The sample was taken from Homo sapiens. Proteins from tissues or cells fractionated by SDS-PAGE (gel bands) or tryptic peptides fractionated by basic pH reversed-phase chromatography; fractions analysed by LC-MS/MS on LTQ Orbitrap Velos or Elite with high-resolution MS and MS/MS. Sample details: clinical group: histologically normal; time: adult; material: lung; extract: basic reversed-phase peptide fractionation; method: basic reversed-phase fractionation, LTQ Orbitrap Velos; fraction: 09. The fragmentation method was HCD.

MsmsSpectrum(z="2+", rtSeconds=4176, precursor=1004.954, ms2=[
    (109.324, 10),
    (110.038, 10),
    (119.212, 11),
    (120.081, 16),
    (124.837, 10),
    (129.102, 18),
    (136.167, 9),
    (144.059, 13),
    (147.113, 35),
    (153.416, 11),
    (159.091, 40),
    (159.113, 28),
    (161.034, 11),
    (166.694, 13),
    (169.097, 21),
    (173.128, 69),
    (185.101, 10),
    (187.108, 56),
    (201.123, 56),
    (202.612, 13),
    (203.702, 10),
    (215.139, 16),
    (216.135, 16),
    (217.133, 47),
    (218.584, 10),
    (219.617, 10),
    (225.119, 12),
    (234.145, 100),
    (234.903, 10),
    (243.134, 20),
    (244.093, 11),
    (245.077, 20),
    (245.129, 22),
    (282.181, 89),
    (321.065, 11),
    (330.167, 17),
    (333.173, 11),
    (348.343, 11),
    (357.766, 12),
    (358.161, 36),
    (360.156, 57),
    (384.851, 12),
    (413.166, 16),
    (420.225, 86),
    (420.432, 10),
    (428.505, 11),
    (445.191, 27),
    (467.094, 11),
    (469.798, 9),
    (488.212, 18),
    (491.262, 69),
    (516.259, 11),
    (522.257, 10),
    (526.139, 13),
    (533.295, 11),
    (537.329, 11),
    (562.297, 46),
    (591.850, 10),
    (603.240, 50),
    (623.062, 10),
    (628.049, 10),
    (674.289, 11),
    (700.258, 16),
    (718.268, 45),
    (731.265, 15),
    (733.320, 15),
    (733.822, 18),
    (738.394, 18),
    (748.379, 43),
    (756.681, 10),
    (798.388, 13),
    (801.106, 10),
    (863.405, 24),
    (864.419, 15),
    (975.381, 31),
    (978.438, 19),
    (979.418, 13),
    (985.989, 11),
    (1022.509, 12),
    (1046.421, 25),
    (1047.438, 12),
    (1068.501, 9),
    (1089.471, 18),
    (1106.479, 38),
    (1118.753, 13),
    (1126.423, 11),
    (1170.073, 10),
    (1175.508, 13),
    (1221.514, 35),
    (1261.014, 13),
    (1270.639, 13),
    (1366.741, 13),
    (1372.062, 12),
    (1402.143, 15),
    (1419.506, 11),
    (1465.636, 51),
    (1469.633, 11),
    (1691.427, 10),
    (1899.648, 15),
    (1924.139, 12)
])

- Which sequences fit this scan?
  VSIEDPFDQDDWAAWSK
Confidence in the match: firm

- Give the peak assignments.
  imm. F 120.081, y1-H2O 129.102, y1 147.113, imm. W 159.091, a2 159.113, b2-H2O 169.097, b2 187.108, y2-H2O 216.135, y2 234.145, b3-H2O 282.181, int SIE 330.167, int IED 358.161, int DPF 360.156, y3 420.225, int SIED 445.191, int PFDQ 488.212, y4 491.262, y5 562.297, int PFDQD 603.240, int PFDQDD 718.268, y12(2+) 733.320, y12(2+)+i 733.822, y6 748.379, y7 863.405, y8 978.438, y9-NH3 1089.471, y9 1106.479, y10 1221.514, y12 1465.636

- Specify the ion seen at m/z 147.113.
  At m/z 147.113 the ion is y1, which denotes the last residue (K), charge 1+.